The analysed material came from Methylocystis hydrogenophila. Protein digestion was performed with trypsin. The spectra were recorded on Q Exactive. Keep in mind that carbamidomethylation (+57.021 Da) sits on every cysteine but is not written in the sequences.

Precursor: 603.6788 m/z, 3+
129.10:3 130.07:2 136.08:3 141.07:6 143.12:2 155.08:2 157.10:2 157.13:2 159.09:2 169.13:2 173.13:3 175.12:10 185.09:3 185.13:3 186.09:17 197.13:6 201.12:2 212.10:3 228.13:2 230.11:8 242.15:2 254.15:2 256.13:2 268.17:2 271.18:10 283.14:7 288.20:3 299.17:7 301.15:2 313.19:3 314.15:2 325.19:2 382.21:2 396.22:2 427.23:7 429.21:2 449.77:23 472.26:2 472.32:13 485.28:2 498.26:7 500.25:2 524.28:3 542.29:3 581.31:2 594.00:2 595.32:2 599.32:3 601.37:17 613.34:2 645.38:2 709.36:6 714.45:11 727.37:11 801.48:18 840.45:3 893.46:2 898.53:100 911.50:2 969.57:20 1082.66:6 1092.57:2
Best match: GGALGAATQIAPSIEALLR - 99%
Elemental formula: C79H137N23O25
Calculated mass: 1808.0156 Da
Share of listed intensity explained: 83%
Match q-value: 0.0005
Residues the ladder does not order: G1-A3, G5-A6, A16-L17
What each peak is: 157.10 -> internal PS-28; 157.13 -> internal AL-28; 173.13 -> internal SI-28; 175.12 -> y1; 185.09 -> internal PS; 185.13 -> internal AL; 186.09 -> b3; 201.12 -> internal SI; 212.10 -> internal TQ-18; 230.11 -> internal TQ; 242.15 -> internal QI; 256.13 -> internal APS; 271.18 -> y2-17; 283.14 -> internal ATQ-18; 288.20 -> y2; 299.17 -> b4; 301.15 -> internal ATQ; 313.19 -> internal QIA; 427.23 -> b6; 449.77 -> y8^2+; 472.32 -> y4; 498.26 -> b7; 581.31 -> b8-18; 599.32 -> b8; 601.37 -> y5; 709.36 -> b9-18; 714.45 -> y6; 727.37 -> b9; 801.48 -> y7; 840.45 -> b10; 898.53 -> y8; 911.50 -> b11; 969.57 -> y9; 1082.66 -> y10